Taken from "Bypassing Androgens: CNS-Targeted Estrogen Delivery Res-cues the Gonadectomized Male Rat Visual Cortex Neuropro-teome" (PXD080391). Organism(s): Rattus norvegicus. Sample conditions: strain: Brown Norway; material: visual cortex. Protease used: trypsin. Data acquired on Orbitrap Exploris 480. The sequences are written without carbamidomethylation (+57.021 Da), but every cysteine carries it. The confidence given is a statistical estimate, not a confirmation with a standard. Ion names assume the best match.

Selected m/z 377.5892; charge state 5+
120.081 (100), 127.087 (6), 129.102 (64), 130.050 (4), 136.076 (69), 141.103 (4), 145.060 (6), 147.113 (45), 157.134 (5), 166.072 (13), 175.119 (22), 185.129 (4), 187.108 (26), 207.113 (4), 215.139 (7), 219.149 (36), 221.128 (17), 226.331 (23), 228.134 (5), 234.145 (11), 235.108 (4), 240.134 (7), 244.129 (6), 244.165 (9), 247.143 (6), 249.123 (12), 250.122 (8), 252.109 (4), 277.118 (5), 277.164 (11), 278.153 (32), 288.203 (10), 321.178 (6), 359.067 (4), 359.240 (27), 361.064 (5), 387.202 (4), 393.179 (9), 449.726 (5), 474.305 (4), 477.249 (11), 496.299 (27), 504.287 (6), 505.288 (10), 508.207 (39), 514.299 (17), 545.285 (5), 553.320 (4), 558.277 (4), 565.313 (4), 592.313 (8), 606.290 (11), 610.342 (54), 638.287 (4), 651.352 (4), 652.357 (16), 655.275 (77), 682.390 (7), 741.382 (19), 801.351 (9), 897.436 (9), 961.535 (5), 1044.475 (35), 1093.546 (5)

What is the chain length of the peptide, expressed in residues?
Peptide length = 18 residues.

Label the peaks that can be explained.
175.12 is y1 +R | 288.20 is y2 +I | 359.24 is y3 +A | 496.30 is y4 +H | 553.32 is y5 +G | 277.16 is y5(2+) | 610.34 is y6 +G | 741.38 is y7 +M | 145.06 is b2 +SG | 244.13 is b3 +V | 1044.48 is b10 | 252.11 is internal-GGH | 136.08 is immonium Y

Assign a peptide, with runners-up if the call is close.
  SGVYKHEAGDVMGGHAIR (99%)